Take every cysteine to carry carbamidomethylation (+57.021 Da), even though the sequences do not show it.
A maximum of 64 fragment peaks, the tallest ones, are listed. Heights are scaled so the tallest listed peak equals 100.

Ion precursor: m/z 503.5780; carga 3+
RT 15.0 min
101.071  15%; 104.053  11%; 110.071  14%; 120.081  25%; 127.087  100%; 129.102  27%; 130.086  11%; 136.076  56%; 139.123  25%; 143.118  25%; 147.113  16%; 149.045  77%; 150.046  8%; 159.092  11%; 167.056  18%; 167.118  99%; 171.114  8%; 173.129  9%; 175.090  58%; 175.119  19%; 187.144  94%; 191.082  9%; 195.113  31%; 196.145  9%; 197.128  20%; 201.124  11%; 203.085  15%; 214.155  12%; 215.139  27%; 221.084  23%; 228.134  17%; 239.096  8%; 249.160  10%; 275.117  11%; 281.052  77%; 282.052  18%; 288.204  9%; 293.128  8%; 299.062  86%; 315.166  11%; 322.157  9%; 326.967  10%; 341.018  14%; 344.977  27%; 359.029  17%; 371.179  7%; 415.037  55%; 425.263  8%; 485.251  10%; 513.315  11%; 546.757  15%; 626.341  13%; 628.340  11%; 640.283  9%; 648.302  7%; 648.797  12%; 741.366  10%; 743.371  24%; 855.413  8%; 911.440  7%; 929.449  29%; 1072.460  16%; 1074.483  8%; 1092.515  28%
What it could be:
#1 AMTIYWDDHTKK, probability 98%
Mass error: -0.5 ppm | Explained intensity: 23% | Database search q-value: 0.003
Peak annotations: [(147.11, "y1+"), (513.32, "y4+"), (628.34, "y5+"), (743.37, "y6+"), (929.45, "y7+"), (1092.52, "y8+"), (546.76, "y8++"), (203.09, "b2+"), (129.10, "y1-H2O+"), (130.09, "y1-NH3+"), (911.44, "y7-H2O+"), (175.09, "a2+"), (104.05, "immonium M"), (110.07, "immonium H"), (136.08, "immonium Y"), (159.09, "immonium W")]

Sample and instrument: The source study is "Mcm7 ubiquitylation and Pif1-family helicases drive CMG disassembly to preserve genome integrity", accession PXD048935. organism=Saccharomyces cerevisiae. Sample conditions: strain: W303 background; material: cell extract immunoprecipitate; time: mid S-phase; extract: IgG immunoprecipitation, gel lane cut into 40 slices. The digesting enzyme was trypsin. Spectra were acquired on Orbitrap Exploris 480.